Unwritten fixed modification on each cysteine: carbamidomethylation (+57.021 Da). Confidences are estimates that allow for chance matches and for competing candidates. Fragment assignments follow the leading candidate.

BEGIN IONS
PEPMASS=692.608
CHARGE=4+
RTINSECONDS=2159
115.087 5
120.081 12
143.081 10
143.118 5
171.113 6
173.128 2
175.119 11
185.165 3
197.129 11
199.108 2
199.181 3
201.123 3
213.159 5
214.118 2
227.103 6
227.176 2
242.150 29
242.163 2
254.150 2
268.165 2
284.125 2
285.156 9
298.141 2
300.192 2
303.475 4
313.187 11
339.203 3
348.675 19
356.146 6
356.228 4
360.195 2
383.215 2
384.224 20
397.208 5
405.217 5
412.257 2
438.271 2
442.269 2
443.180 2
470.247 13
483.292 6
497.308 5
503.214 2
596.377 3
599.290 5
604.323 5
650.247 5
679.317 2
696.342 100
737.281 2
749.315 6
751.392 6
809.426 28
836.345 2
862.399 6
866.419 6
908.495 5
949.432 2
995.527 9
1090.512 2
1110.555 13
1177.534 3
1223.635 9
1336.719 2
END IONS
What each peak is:
- y1, 175.119
- y3, 383.215
- y4, 470.247
- y5, 599.290
- y6, 696.342
- y6^2+, 348.675
- y7, 809.426
- y7^2+, 405.217
- y8, 908.495
- y9, 995.527
- y10, 1110.555
- y11, 1223.635
- y12, 1336.719
- b2, 143.081
- b3, 242.150
- b4, 313.187
- b5, 384.224
- b6, 483.292
- b7, 596.377
- y6-NH3, 679.317
- a2, 115.087
- a5, 356.228
- AV-CO internal, 143.118
- AV internal, 171.113
- LS-CO internal, 173.128
- VL-CO internal, 185.165
- PE-CO internal, 199.108
- LL-CO internal, 199.181
- LS internal, 201.123
- VL internal, 213.159
- PE internal, 227.103
- LL internal, 227.176
- VLS internal, 300.192
- PEE internal, 356.146
- M(+15.99)VL internal, 360.195
- SPEE internal, 443.180
- PEEF internal, 503.214
- PEEFM(+15.99) internal, 650.247
- PEEFM(+15.99)V internal, 749.315
- Imm-F, 120.081
Putative peptide: AAVAAVLSPEEFM(+15.99)VLLDSVLPESAHR (prob. 0.90)
Modified residues: oxidation on M13; Elemental formula: C123H199N31O39S; Explained intensity: 81%; Protein: BPI fold-containing family B member 1 (BPIFB1, Q8TDL5); Position in protein: 291-316; Taxon: Homo sapiens; Precursor neutral mass: 2766.403 Da; Order taken from the database: S8-V14, A24-H25

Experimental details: organism=Homo sapiens. Conditions of this sample: material: sputum. Digestion was done with trypsin. The data come from Q Exactive HF.